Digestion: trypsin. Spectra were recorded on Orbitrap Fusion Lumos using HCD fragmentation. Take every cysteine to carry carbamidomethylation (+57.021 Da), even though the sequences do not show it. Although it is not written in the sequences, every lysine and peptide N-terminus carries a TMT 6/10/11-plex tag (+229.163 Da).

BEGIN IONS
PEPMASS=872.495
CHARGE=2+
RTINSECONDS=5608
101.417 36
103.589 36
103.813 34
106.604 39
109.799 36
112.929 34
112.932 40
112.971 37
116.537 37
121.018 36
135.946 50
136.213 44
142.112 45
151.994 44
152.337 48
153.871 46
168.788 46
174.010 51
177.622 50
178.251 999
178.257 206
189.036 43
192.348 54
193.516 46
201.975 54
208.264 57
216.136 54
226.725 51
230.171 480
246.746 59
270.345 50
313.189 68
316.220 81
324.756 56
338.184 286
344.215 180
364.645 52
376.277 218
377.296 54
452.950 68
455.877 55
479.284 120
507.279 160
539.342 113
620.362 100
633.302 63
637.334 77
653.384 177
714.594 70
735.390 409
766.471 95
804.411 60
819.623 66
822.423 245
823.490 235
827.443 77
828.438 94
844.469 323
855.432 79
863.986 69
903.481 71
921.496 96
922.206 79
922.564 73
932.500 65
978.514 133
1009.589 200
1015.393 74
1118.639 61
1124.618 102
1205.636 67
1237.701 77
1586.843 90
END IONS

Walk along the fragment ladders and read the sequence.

For precursor m/z 872.495 and charge 2+: neutral mass 1742.975 Da.

y series from the C-terminal end, starting value H2O + H+ (19.018):
y1 376.277: +357.259 = K(+229.16)
y2 539.342: +163.065 = Y
y3 653.384: +114.042 = N
y4 766.471: +113.087 = L/I
y5 823.490: +57.019 = G
y6 922.564: +99.074 = V
y7 1009.589: +87.025 = S
y8 1124.618: +115.029 = D
y9 1237.701: +113.083 = L/I
From the last y ion to the intact peptide (MH+): 506.28 = a gap (could be N + Y, after taking off the terminal +229.16, in either order)

b series, read from the N-terminus, starting from a proton (1.007):
b1 344.215: +343.208 = N with the terminal +229.16
b2 507.279: +163.064 = Y
b3 620.362: +113.083 = L/I
b4 735.390: +115.028 = D
b5 822.423: +87.033 = S
b6 921.496: +99.073 = V
b7 978.514: +57.018 = G
b9 1205.636: +227.122 = a gap (could be A + R, or L/I + N, or Q + V, in either order)
(MH+ - H2O) less the final b ion: 520.34 = a gap (could be K(+229.16) + Y, in either order)

Answer: the peptide is NYLDSVGLNYK, with calculated mass 1742.961 Da. The masses do not tell L from I, so that choice is not read from the ladders.

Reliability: almost certain, 99%
Interpreted peaks: {"intact tag": 230.17, "b4": 735.39, "b5": 822.42, "y5": 823.49, "y1": 376.28, "y7": 1009.59, "b1": 344.22, "y3": 653.38, "b2": 507.28, "b7": 978.51, "a2": 479.28, "y2": 539.34, "y8": 1124.62, "b3": 620.36, "b6": 921.50, "y4": 766.47, "a1": 316.22, "y9": 1237.70, "y6": 922.56, "b6-H2O": 903.48, "prec-NH3(2+)": 863.99, "b9": 1205.64, "b5-H2O": 804.41}